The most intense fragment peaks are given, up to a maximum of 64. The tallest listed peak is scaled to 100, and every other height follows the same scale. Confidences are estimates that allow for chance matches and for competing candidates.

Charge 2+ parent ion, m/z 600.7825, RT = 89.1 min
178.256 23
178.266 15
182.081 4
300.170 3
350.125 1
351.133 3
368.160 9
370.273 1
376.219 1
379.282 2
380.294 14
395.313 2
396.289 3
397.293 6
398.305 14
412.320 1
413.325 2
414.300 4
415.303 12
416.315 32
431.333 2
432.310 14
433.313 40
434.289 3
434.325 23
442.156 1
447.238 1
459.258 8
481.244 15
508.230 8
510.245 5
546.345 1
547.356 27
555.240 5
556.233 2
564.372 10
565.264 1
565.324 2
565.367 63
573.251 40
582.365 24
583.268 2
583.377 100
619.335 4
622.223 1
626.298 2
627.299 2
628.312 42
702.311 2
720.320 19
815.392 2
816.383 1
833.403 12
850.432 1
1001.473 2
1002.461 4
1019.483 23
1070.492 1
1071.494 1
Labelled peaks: 182.081 -> y1+ +Y, 368.160 -> y2+ +W, 481.244 -> y3+ +L, 628.312 -> y4+ +F, 573.251 -> b5+, 720.320 -> b6+ +F, 833.403 -> b7+ +L, 1019.483 -> b8+ +W, 442.156 -> b4-H2O+, 555.240 -> b5-H2O+, 702.311 -> b6-H2O+, 815.392 -> b7-H2O+, 816.383 -> b7-NH3+, 1001.473 -> b8-H2O+, 1002.461 -> b8-NH3+, 447.238 -> int(FLW)
Interpretation: ETNDIFLWY, confident, 99%
Elemental formula: C58H77N11O17; Monoisotopic mass: 1199.5499 Da; Precursor error: +0.5 ppm; Matched intensity: 27%; Bonds covered: 4 of 8; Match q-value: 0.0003; From protein: BTB/POZ domain-containing protein 3 (BTBD3, Q9Y2F9); Protein positions: 344-352; Organism: Homo sapiens; Order taken from the database: E1-I5

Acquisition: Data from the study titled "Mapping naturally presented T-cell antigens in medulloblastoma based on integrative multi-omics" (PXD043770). Sample origin: Homo sapiens. Experimental condition: material: brain tumor tissue; clinical group: medulloblastoma; extract: HLA class I immunoprecipitation (W6/32). A protease was not used on the sample before the peptides were measured. The fragmentation method was CID, and the measurements were made on Orbitrap Fusion Lumos.